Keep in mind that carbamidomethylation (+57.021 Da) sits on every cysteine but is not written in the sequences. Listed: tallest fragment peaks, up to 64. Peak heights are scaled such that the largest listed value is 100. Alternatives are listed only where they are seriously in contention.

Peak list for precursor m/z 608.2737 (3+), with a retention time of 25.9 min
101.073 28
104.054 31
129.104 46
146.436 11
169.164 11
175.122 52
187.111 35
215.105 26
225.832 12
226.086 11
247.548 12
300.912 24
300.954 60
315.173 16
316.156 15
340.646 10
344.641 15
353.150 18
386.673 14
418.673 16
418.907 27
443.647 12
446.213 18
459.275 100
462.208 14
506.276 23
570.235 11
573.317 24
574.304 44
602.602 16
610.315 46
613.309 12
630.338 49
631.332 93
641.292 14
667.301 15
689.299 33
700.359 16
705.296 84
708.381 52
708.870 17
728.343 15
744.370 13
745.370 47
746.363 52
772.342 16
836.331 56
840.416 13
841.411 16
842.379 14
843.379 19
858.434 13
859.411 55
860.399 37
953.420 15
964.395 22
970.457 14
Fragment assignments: 175.122 -> y(1)+; 459.275 -> y(4)+; 573.317 -> y(5)+; 630.338 -> y(6)+; 745.370 -> y(7)+; 859.411 -> y(8)+; 315.173 -> b(3)+; 462.208 -> b(4)+; 705.296 -> b(6)+; 353.150 -> b(6)++; 836.331 -> b(7)+; 418.673 -> b(7)++; 964.395 -> b(8)+; 613.309 -> y(6)-NH3+; 728.343 -> y(7)-NH3+; 842.379 -> y(8)-NH3+; 970.457 -> y(9)-NH3+; 344.641 -> b(6)-NH3++; 772.342 -> b(7)-CH4SO+; 602.602 -> precursor-NH3+++; 101.073 -> Q immonium; 104.054 -> M immonium
Interpretation: KGEM[Oxidation]QDMQNN[Deamidated]GNGQVR (0.55); alternatively KGEM[Oxidation]QDMQNNGN[Deamidated]GQVR (0.35)
Observed mass: 1821.799 Da

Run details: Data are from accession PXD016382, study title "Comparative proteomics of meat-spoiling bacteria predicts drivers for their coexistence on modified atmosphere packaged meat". Recorded for this sample: material: bacterial cells; medium: meat simulation medium; time: exponential growth phase. Protease for the digest: trypsin. Fragmentation: HCD; instrument: Q Exactive HF-X.